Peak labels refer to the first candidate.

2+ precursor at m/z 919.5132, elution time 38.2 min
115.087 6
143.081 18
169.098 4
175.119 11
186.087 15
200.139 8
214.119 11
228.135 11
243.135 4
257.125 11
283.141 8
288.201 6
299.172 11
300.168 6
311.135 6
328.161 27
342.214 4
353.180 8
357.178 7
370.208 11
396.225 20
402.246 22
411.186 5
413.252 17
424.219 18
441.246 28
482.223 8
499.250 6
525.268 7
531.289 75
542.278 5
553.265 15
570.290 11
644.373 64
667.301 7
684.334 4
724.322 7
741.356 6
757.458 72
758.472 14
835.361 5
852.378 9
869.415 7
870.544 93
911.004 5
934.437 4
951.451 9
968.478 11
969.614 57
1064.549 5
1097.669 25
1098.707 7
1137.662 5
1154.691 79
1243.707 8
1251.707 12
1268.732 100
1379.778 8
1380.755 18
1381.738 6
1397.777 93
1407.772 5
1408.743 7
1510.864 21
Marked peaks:
mz,ion
175.119,y(1) +R
288.201,y(2) +L
402.246,y(3) +N
531.289,y(4) +E
644.373,y(5) +I
757.458,y(6) +L
870.544,y(7) +L
969.614,y(8) +V
1097.669,y(9) +Q
1154.691,y(10) +G
1268.732,y(11) +N
1397.777,y(12) +E
1510.864,y(13) +L
143.081,b(2) +AA
214.119,b(3) +A
328.161,b(4) +N
441.246,b(5) +L
570.290,b(6) +E
684.334,b(7) +N
741.356,b(8) +G
869.415,b(9) +Q
968.478,b(10) +V
1137.662,y(10)-NH3
1251.707,y(11)-NH3
1379.778,y(12)-H2O
1380.755,y(12)-NH3
311.135,b(4)-NH3
424.219,b(5)-NH3
553.265,b(6)-NH3
667.301,b(7)-NH3
724.322,b(8)-NH3
852.378,b(9)-NH3
951.451,b(10)-NH3
1064.549,b(11)-NH3
115.087,a(2)
300.168,a(4)
413.252,a(5)
911.004,precursor-NH3²⁺
186.087,internal AN
200.139,internal NL-CO
228.135,internal NL
243.135,internal LE
257.125,internal AAN
299.172,internal ANL
357.178,internal NLE
370.208,internal AANL
Assignment: AAANLENGQVLLIENLR (almost certain)
Molecular formula: C79H136N24O26 | Calculated monoisotopic mass: 1837.0058 Da | Intensity explained: 89% | Backbone bonds with an ion: 15 of 16 | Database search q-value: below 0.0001 | Organism: Cellulophaga lytica | Observed mass: 1837.012 Da

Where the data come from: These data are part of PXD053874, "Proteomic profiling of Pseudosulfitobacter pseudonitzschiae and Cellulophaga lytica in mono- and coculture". The study covers Cellulophaga lytica and Pseudosulfitobacter pseudonitzschiae. Recorded for this sample: material: cells from agar colonies; medium: RMAR agar (1.2% agar). Proteins were digested with trypsin. The spectra come from Orbitrap Exploris 480, and fragmentation was by HCD.